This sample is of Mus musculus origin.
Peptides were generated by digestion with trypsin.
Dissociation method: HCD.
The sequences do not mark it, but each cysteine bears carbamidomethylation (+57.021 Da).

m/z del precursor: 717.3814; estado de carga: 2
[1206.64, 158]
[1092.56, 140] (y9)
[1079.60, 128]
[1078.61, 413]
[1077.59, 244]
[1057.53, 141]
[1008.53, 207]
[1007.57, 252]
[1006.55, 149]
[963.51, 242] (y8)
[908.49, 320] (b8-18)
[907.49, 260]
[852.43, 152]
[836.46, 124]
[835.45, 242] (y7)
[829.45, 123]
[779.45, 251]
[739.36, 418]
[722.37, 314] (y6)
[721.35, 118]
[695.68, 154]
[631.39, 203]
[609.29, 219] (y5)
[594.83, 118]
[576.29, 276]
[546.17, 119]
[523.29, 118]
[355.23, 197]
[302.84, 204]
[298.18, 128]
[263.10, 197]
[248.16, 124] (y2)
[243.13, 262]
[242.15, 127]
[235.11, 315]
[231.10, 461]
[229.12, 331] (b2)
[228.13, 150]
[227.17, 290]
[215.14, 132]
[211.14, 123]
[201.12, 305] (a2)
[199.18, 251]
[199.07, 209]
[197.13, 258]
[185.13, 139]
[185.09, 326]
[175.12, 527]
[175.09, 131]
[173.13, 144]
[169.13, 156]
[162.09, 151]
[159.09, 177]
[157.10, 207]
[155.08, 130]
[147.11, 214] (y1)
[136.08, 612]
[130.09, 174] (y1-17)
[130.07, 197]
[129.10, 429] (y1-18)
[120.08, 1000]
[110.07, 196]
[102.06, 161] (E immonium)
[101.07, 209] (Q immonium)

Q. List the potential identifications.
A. LDLEQLLTMETK (very strong, 99%)

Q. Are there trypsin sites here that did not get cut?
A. No.